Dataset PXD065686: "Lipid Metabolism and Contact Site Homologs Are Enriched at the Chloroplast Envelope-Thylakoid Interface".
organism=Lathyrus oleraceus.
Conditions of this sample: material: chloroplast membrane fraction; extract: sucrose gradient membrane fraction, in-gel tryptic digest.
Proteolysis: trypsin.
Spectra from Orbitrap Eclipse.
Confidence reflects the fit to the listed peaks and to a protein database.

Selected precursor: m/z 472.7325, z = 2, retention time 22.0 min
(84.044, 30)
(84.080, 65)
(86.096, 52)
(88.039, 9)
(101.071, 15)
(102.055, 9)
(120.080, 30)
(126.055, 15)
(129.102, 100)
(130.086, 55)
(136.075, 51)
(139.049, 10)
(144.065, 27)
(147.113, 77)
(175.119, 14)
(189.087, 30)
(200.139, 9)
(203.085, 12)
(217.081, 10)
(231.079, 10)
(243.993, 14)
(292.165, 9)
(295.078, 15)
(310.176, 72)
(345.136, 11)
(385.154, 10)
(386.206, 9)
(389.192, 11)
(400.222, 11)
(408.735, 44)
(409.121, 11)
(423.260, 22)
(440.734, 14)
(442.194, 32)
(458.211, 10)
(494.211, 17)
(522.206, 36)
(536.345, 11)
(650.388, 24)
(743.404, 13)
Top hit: M[Oxidation]M[Oxidation]NIIYK
Posterior probability: 0.99
Modifications: oxidation on M1 and oxidation on M2; Molecular formula: C41H69N9O12S2; Precursor error: -0.3 ppm; Bonds covered: 5 of 6; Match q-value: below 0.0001; Protein: Acyl-activating enzyme 16 (KIW84_071919, A0A9D4ZWQ7); Taxon: Pisum sativum; Order not shown by the fragments: none
Explained peaks: K-NH3 immonium (84.080), L/I immonium (86.096), y1-H2O (129.102), y1-NH3 (130.086), Y immonium (136.075), y1 (147.113), b2-CH4SO (231.079), y2-H2O (292.165), b2 (295.078), y2 (310.176), b3 (409.121), y3 (423.260), parent-CH4SO 2+ (440.734), a4 (494.211), b4 (522.206), y4 (536.345), y5 (650.388)